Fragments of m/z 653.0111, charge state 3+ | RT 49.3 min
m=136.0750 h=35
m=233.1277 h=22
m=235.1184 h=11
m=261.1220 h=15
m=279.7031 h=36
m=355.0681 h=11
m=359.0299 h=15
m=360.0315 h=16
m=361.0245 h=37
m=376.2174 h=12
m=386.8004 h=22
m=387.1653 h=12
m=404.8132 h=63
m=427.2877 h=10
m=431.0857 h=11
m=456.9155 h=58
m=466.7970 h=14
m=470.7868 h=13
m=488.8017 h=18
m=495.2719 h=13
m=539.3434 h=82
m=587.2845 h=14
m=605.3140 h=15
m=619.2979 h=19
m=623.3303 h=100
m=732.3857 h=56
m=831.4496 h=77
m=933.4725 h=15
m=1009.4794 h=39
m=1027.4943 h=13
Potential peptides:
1) HPFLQPYGSVVLDQTQK - secure, 99%
PTMs: none | Elemental formula: C90H137N23O26 | Precursor mass error: +0.5 ppm | Explained intensity: 49% | Cleavages seen: 8 of 16 | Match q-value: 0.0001 | Protein match: Putative serine/threonine-protein kinase YPL150W (YPL150W, Q12152) | Position in protein: 284-300 | Species: Saccharomyces cerevisiae | Observed mass: 1956.011 Da | Order not shown by the fragments: H1-P2, F3-L4, P6-S9, D13-Q14, T15-K17
Ions assigned: 376.2174 is y3, 619.2979 is y5, 732.3857 is y6, 831.4496 is y7, 235.1184 is b2, 495.2719 is b4, 623.3303 is b5, 1027.4943 is b9, 605.3140 is b5-H2O, 1009.4794 is b9-H2O, 233.1277 is int. PY-CO, 261.1220 is int. PY, 136.0750 is imm(Y)

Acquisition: Organism: Saccharomyces cerevisiae. Sample details: strain: BY4741; material: cells; genotype: NAT3-protein A tagged; treatment: bait Nat3p (NatB); extract: IgG affinity purification of translating ribosomes (sel-TRAP). Protease: trypsin. MS instrument: Q Exactive | fragmentation: HCD.